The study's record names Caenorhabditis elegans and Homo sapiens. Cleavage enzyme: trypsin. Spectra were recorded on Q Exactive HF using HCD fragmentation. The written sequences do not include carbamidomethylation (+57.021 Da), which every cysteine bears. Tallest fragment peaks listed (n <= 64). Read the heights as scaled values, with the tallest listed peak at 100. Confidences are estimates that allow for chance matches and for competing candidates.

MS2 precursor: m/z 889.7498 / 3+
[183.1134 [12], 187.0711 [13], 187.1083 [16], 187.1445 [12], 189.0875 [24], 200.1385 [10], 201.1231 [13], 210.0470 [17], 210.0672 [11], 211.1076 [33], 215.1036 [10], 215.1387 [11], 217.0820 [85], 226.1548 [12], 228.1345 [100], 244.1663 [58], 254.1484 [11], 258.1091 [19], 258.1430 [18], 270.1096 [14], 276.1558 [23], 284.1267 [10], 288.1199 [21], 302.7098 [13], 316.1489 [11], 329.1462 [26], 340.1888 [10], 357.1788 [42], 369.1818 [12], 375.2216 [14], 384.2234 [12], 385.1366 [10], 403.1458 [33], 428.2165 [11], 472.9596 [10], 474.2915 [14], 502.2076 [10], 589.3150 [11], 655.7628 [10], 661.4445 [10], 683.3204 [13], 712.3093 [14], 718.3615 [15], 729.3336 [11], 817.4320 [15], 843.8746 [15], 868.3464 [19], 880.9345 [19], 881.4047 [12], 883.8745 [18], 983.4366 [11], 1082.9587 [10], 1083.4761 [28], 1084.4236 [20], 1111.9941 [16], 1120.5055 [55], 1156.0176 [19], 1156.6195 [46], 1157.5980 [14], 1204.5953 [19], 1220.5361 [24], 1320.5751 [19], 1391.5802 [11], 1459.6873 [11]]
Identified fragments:
228.13  b2
1120.51  y20^2+
1156.62  y10
357.18  b3
211.11  b2-NH3
329.15  internal QEA
1220.54  y22^2+
276.16  y2
1156.02  y21^2+
258.14  y2-H2O
1111.99  y20-NH3^2+
718.36  y6
817.43  y7
375.22  y3
474.29  y4
683.32  internal PEIVED
428.22  b4
1459.69  y13
589.32  y5
340.19  internal PEI
200.14  a2
Call: VQEAPSSEEHNSSEPEIVEDVVEK [probable, 90%]
Modifications: none; Molecular formula: C111H175N29O47; Bonds covered: 11 of 23; From protein: 32 kDa GBP (lec-2, Q20684); Residues: 918-941; Taxon: Caenorhabditis elegans; Measured neutral mass: 2666.228 Da; Cleavage: one end was not made by the enzyme; Order not fixed by the main ion series: V1-Q2, P5-N11, S12-E14, P15-I17, E23-K24